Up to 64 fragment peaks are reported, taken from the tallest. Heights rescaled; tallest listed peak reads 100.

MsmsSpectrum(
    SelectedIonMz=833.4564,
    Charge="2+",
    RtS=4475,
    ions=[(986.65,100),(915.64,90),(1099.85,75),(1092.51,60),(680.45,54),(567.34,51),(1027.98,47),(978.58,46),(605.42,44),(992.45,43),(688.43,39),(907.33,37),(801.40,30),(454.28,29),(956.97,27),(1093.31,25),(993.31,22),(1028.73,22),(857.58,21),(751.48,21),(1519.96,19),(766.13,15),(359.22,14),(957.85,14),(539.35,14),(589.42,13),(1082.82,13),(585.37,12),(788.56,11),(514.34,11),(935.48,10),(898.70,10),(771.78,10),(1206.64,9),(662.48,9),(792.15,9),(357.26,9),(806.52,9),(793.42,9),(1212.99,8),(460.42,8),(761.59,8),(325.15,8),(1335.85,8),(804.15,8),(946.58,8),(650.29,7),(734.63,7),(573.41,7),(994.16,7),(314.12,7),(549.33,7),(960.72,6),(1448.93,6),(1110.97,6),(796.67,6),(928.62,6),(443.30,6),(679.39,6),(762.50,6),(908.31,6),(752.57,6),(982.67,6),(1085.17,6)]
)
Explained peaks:
y4	460.42
y5	573.41
y6	688.43
y7	801.40
y8	915.64
y9	986.65
y10	1099.85
y11	1212.99
b3	325.15
b4	454.28
b5	567.34
b6	680.45
b7	751.48
b9	978.58
b11	1206.64
b12	1335.85
b13	1448.93
b14	1519.96
y4-NH3	443.30
b5-H2O	549.33
b9-H2O	960.72
a5	539.35
b6-H2O or y12-H2O²⁺	662.48
b7 M+1	752.57
Match: [Gln->pyro-Glu]-QVNEILANIDLELAK - 99%
Formula: C74H124N18O25
Monoisotopic mass: 1664.8985 Da
Precursor error: -0.2 ppm
Bond coverage: 12 of 14
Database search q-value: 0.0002
Neutral mass: 1664.898 Da
Order not fixed by the main ion series: Q1-N3

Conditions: Proteins were proteolysed with trypsin. Fragment masses are of low resolution, good to about 0.5 m/z.